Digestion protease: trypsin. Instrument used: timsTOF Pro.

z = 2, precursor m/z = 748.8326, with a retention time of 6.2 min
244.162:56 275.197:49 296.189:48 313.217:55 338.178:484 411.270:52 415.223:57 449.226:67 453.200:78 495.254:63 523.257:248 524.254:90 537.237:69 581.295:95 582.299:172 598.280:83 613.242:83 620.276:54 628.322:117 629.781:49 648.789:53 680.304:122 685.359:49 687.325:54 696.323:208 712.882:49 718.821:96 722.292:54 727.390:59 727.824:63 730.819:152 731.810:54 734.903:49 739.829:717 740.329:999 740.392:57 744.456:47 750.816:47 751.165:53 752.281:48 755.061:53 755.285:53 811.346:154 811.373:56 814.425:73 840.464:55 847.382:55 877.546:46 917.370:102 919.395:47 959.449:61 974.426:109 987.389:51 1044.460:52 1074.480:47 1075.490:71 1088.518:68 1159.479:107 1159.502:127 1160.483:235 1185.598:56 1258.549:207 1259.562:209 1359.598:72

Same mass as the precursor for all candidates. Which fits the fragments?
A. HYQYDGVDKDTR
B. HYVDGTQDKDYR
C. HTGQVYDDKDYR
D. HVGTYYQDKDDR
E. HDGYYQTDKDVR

Candidate C. Counting the matched b and y ions gives 2 for A, 8 for B, 13 for C, 2 for D and 2 for E.

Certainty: almost certain
Ion assignments:
* 338.178 = y2
* 453.200 = y3
* 581.295 = y4
* 696.323 = y5
* 811.346 = y6
* 974.426 = y7
* 537.237 = y8++
* 1258.549 = y10
* 629.781 = y10++
* 1359.598 = y11
* 680.304 = y11++
* 523.257 = b5
* 1044.460 = b9
* 1159.502 = b10
* 739.829 = parent-H2O++
* 740.329 = parent-NH3++
* 1259.562 = y10 isotope